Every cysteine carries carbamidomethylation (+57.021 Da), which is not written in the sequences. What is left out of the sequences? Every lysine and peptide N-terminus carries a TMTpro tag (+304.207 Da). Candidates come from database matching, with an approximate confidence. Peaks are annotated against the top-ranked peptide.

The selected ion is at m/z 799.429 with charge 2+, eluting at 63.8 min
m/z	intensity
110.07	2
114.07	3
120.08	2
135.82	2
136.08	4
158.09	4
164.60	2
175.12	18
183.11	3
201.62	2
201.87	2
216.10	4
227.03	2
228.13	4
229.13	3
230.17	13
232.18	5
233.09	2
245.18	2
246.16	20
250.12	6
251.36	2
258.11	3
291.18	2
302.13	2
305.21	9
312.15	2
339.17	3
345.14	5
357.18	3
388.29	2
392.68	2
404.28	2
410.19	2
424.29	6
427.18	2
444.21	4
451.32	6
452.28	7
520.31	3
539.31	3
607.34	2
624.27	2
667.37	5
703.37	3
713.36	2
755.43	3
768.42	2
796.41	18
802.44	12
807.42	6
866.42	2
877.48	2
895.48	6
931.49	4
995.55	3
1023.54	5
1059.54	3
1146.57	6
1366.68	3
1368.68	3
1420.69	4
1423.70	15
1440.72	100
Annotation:
* 120.08 = Imm-F
* 158.09 = y1-NH3
* 175.12 = y1
* 229.13 = y2-NH3
* 246.16 = y2
* 302.13 = int. TEA
* 305.21 = tag ion
* 339.17 = int. QEV-H2O
* 345.14 = int. SQE
* 357.18 = int. QEV
* 424.29 = a1
* 444.21 = int. SQEV
* 452.28 = b1
* 539.31 = b2
* 667.37 = b3
* 703.37 = y6
* 768.42 = a4
* 796.41 = b4
* 802.44 = y7
* 895.48 = b5
* 931.49 = y8
* 995.55 = a6
* 1023.54 = b6
* 1059.54 = y9
* 1146.57 = y10
Peptide candidates:
  FSQEVQVTEAR [very strong]
Modifications: only the fixed ones | Bond coverage: 8 of 10 | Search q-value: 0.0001 | Source protein: Ribonucleoside-diphosphate reductase subunit M2 (Rrm2, P11157) | Order not fixed by the main ion series: V7-E9

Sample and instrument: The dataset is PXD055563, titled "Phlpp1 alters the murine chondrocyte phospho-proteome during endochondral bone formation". Organism of origin: Mus musculus. The enzyme used for digestion was trypsin. Data acquired on Orbitrap Fusion Lumos.